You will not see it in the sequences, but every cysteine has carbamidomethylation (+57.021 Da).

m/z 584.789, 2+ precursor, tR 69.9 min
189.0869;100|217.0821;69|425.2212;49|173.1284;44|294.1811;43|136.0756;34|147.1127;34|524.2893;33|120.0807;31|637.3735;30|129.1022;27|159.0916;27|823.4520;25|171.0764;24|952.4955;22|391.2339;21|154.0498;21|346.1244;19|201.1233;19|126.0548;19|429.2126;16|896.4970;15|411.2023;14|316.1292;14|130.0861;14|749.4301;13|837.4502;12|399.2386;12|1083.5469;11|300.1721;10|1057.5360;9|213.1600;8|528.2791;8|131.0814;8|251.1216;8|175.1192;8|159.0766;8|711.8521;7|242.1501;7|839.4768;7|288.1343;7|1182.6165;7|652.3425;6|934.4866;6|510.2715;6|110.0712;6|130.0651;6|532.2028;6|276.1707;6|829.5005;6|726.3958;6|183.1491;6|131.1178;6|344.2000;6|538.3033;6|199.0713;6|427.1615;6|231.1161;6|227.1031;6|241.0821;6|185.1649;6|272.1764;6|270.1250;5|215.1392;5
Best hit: SEEWLVMFK (0.99)
PTMs: none
Explained intensity: 63%
Residues the ladder does not order: S1-E2
Peak annotations: immonium F = 120.08; y1-H2O = 129.10; y1-NH3 = 130.09; y1 = 147.11; immonium W = 159.09; internal LV-CO = 185.16; a2 = 189.09; b2-H2O = 199.07; internal LV = 213.16; b2 = 217.08; internal VM = 231.12; internal WL-CO = 272.18; y2-H2O = 276.17; internal EW-CO = 288.13; y2 = 294.18; internal WL = 300.17; internal EW = 316.13; internal LVM = 344.20; b3 = 346.12; internal WLV = 399.24; internal EWL-H2O = 411.20; y3 = 425.22; internal EWL = 429.21; y4 = 524.29; internal EWLV = 528.28; b4 = 532.20; y5 = 637.37; y6 = 823.45; y7-H2O = 934.49; y7 = 952.50

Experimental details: enzyme=trypsin. The mass spectrometer used was Orbitrap Exploris 480, with HCD as the fragmentation method.